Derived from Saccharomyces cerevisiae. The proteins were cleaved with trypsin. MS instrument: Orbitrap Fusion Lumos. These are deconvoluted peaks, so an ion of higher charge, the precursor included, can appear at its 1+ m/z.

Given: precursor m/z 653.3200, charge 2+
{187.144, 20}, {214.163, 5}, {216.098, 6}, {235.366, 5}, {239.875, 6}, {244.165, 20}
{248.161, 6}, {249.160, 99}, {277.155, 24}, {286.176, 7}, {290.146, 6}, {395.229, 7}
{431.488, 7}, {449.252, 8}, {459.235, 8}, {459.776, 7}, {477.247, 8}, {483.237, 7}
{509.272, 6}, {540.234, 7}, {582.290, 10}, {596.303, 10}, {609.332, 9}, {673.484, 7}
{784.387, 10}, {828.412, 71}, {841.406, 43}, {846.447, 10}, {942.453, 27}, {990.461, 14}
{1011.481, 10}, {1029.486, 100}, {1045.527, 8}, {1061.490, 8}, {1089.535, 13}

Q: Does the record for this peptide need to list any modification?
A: No, there is none to report.

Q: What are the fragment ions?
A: y2 at 248.161; y3 at 395.229; y4 at 509.272; y5 at 596.303; y7 at 784.387; y8 at 841.406; y9 at 942.453; y10 at 1029.486; b2 at 277.155; y10-18 at 1011.481; a2 at 249.160

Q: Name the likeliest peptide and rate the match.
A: {"YLSTGSTSNFTK": "99%"}

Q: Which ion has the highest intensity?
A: m/z 1029.486 is due to y10, that is, the last 10 residues (STGSTSNFTK), charge 1+.

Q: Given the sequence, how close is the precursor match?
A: Expected m/z 653.3197; deviation +0.5 ppm.

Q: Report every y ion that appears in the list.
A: y2, y3, y4, y5, y7, y8, y9 and y10.